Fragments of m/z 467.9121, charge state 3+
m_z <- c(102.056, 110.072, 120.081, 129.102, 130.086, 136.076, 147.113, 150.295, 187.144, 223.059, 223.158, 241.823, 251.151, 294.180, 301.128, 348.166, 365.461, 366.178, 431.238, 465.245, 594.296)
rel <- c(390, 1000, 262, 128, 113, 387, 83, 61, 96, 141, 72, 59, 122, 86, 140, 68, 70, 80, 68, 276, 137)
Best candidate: HLDVETLYHFK
P(correct): 99%
Modified residues: none
Chemical formula: C66H96N16O18
Bond coverage: 8 of 10
Protein: Uncharacterized protein (SMACR_00479, A0A8S8ZZG3)
Species: Sordaria macrospora
Observed mass: 1400.714 Da
Interpreted peaks: 102.056: immonium E; 110.072: immonium H; 120.081: immonium F; 129.102: y1-H2O; 130.086: y1-NH3; 136.076: immonium Y; 147.113: y1; 223.158: a2; 251.151: b2; 294.180: y2; 301.128: int. YH; 348.166: b6²⁺; 366.178: b3; 431.238: y3; 465.245: b4; 594.296: b5

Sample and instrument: The origin of the sample is Sordaria macrospora. The sample: material: mycelium, biotin affinity-enriched proteins; medium: Biomalt maize medium. Digestion: trypsin. Spectra from Q Exactive HF. Note that fragments of known charge are reported as if singly charged.